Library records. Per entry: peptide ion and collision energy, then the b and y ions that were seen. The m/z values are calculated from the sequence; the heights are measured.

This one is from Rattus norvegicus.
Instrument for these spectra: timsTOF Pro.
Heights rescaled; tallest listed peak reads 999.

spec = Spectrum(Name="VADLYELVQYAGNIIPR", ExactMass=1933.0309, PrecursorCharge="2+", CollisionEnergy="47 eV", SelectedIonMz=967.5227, peaks=[(1031.541, 505, "b9"), (903.505, 620, "y8"), (903.482, 505, "b8"), (740.441, 126, "y7"), (691.330, 999, "b6"), (669.404, 528, "y6"), (612.383, 987, "y5")])

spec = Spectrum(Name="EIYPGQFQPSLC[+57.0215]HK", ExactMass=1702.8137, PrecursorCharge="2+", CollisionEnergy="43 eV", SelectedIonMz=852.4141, peaks=[(1298.631, 233, "y11"), (1201.578, 430, "y10"), (1016.498, 999, "y8"), (869.430, 84, "y7"), (741.371, 747, "y6"), (688.330, 794, "b6"), (406.197, 821, "b3")])

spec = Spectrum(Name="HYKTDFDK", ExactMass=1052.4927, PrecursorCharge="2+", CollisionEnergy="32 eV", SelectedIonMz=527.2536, peaks=[(916.441, 642, "y7"), (907.394, 383, "b7"), (792.367, 107, "b6"), (753.378, 999, "y6"), (645.299, 622, "b5"), (625.283, 584, "y5"), (530.272, 127, "b4"), (524.235, 186, "y4"), (429.224, 241, "b3"), (409.208, 418, "y3"), (301.130, 374, "b2"), (262.140, 181, "y2")])

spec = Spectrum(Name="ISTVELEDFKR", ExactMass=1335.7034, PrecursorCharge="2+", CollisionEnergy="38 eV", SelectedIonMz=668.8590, peaks=[(1223.627, 796, "y10"), (1136.595, 80, "y9"), (1035.547, 884, "y8"), (936.479, 707, "y7"), (807.436, 734, "y6"), (772.409, 80, "b7"), (694.352, 274, "y5"), (565.309, 583, "y4"), (530.282, 186, "b5"), (450.282, 999, "y3")])

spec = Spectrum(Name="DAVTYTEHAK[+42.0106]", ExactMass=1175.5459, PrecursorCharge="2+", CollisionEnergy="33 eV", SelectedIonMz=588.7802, peaks=[(990.489, 307, "y8"), (988.437, 104, "b9"), (917.400, 51, "b8"), (891.421, 999, "y7"), (790.373, 877, "y6"), (651.298, 53, "b6"), (627.310, 526, "y5"), (550.251, 47, "b5"), (526.262, 201, "y4"), (397.219, 301, "y3"), (387.187, 127, "b4"), (286.140, 151, "b3"), (260.160, 77, "y2"), (187.071, 133, "b2")])

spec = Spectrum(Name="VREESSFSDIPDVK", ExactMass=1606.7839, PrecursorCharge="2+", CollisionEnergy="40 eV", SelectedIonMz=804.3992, peaks=[(1461.686, 287, "b13"), (1362.617, 510, "b12"), (1150.537, 489, "b10"), (1094.536, 340, "y10"), (1037.453, 393, "b9"), (922.427, 531, "b8"), (920.472, 765, "y8"), (835.394, 383, "b7"), (773.404, 510, "y7"), (688.326, 393, "b6"), (686.372, 500, "y6"), (571.345, 999, "y5"), (458.261, 733, "y4"), (246.181, 670, "y2")])

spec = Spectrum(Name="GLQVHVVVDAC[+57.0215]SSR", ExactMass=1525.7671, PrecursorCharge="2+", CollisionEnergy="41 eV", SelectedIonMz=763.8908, peaks=[(1178.599, 72, "b11"), (1129.542, 320, "y10"), (992.483, 448, "y9"), (893.415, 488, "y8"), (832.504, 416, "b8"), (794.346, 527, "y7"), (733.436, 583, "b7"), (695.278, 567, "y6"), (634.367, 647, "b6"), (580.251, 999, "y5"), (535.299, 200, "b5"), (299.171, 687, "b3")])

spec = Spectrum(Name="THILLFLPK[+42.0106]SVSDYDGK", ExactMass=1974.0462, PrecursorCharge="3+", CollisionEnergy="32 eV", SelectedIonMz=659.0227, peaks=[(1137.542, 208, "y10"), (1040.490, 135, "y9"), (935.571, 33, "b8"), (870.384, 171, "y8"), (838.519, 576, "b7"), (812.435, 142, "y14++"), (783.352, 226, "y7"), (725.434, 583, "b6"), (699.351, 317, "y12++"), (684.284, 259, "y6"), (625.817, 215, "y11++"), (597.251, 222, "y5"), (578.366, 510, "b5"), (569.275, 999, "y10++"), (520.748, 237, "y9++"), (482.225, 222, "y4"), (465.282, 237, "b4"), (419.763, 270, "b7++"), (352.198, 171, "b3"), (319.161, 295, "y3"), (204.134, 200, "y2")])

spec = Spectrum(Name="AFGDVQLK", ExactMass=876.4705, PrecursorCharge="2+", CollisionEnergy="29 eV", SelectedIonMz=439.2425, peaks=[(806.441, 247, "y7"), (659.372, 999, "y6"), (602.351, 500, "y5"), (487.324, 287, "y4"), (391.161, 153, "b4"), (388.255, 386, "y3"), (276.134, 460, "b3")])

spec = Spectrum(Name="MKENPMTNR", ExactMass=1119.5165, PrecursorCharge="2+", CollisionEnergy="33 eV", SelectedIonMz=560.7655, peaks=[(989.483, 77, "y8"), (946.412, 272, "b8"), (861.388, 999, "y7"), (832.369, 315, "b7"), (732.346, 544, "y6"), (731.321, 230, "b6"), (618.303, 995, "y5"), (600.281, 319, "b5"), (521.250, 230, "y4"), (503.228, 251, "b4"), (390.210, 323, "y3"), (389.185, 638, "b3"), (260.143, 170, "b2")])